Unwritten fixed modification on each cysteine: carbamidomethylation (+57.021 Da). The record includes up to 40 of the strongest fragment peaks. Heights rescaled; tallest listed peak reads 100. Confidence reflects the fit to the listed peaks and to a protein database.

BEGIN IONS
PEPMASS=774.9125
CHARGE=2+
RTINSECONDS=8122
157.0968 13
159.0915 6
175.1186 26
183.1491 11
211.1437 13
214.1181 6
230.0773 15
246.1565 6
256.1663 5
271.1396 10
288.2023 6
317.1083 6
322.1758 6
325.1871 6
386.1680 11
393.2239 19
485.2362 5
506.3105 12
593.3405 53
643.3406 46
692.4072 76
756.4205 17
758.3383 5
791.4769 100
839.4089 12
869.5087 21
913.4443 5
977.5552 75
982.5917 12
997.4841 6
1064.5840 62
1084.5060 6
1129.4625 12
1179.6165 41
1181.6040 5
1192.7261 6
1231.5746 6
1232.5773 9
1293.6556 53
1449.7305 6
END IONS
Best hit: VGVNDSWVVSLFAR (0.99)
Monoisotopic mass: 1547.8096 Da | Mass error: +0.5 ppm | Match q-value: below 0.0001 | From protein: Uncharacterized protein (B9G79_08500, A0A1Z3N808) | Location: 309-322 | Taxon: Bdellovibrio bacteriovorus | Precursor neutral mass: 1547.810 Da | Order taken from the database: none
Ion assignments: 791.48: y7, 692.41: y6, 977.56: y8, 1064.58: y9, 593.34: y5, 1293.66: y11, 1179.62: y10, 175.12: y1, 393.22: y3, 230.08: int. ND, 157.10: b2, 839.41: b8-H2O, 506.31: y4, 386.17: int. GVND, 271.14: int. GVN, 159.09: immonium W, 214.12: int. VN, 317.11: int. NDS, 1449.73: y13, 246.16: y2, 485.24: b5, 758.34: b7, 256.17: b3

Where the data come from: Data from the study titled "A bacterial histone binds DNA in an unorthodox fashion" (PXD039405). Sample details: organism: Bdellovibrio bacteriovorus; material: cells; extract: whole cell extract; method: Q Exactive, HCD, 120 min gradient. The protease here was trypsin. Note that fragmentation was by HCD.